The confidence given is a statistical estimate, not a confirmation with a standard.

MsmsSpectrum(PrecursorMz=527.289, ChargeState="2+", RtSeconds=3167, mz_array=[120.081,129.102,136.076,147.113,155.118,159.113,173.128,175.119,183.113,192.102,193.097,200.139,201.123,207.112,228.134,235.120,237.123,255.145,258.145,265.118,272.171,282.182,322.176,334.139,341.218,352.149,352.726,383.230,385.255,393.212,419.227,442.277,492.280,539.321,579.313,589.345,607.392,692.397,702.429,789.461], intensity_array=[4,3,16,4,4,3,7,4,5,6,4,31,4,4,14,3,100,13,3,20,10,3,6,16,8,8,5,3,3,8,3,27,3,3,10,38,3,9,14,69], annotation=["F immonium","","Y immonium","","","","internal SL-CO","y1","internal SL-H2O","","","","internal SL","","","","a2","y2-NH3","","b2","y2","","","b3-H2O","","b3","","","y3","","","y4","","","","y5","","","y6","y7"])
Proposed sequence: TYSLFGLPR
Probability correct: 0.99
Chemical formula: C50H76N12O13; Protein: Pleckstrin homology domain-containing family G member 5 (PLEKHG5, O94827); Residues: 279-287; Species: Homo sapiens; Measured neutral mass: 1052.563 Da

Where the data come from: Source species: Homo sapiens. The technique used to fragment the peptides was HCD.